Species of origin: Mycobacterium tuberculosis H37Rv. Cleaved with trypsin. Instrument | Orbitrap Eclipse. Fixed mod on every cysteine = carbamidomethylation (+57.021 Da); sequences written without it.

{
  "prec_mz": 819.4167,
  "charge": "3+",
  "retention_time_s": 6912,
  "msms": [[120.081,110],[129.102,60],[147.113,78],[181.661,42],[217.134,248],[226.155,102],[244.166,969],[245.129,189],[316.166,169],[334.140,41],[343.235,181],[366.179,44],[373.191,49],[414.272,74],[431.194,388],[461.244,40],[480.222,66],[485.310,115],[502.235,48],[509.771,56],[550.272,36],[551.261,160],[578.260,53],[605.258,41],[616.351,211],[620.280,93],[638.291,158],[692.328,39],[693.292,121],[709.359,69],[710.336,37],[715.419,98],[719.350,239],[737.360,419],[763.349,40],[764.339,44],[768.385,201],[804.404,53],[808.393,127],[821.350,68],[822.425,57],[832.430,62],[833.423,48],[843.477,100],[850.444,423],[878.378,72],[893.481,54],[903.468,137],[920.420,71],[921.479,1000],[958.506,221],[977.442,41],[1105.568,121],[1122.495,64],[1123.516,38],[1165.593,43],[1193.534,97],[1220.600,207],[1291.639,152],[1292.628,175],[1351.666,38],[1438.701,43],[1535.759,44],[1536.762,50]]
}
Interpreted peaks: 147.113 (y1); 244.166 (y2); 343.235 (y3); 414.272 (y4); 485.310 (y5); 616.351 (y6); 715.419 (y7); 843.477 (y8); 958.506 (y9); 1105.568 (y10); 1220.600 (y11); 1291.639 (y12); 1438.701 (y13); 1535.759 (y14); 768.385 (y14++); 366.179 (b3); 480.222 (b4); 551.261 (b5); 638.291 (b6); 737.360 (b7); 850.444 (b8); 921.479 (b9); 461.244 (b9++); 509.771 (b10++); 1165.593 (b11); 1351.666 (b13); 129.102 (y1-H2O); 226.155 (y2-H2O); 620.280 (b6-H2O); 719.350 (b7-H2O); 832.430 (b8-H2O); 833.423 (b8-NH3); 903.468 (b9-H2O); 893.481 (a9); 217.134 (internal PF-CO); 245.129 (internal PF); 316.166 (internal APF); 334.140 (internal FAD); 373.191 (internal VMAA); 431.194 (internal PFAD); 578.260 (internal PFADF); 693.292 (internal PFADFD); 120.081 (imm. F); 1536.762 (y14 M+1)
Peptide call: LDHNASVLAPFADFDQVMAAVPK
Match confidence: high
Not ruled out: none
PTMs: none; Chemical formula: C111H170N28O33S; Mass error: +3.1 ppm; Share of listed intensity explained: 86%; Cleavages seen: 20 of 22; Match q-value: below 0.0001; From protein: Uncharacterized FAD-linked oxidoreductase Rv2280 (Rv2280, P9WIT1); Protein's organism: Mycobacterium tuberculosis; Measured neutral mass: 2455.228 Da; Order taken from the database: L1-H3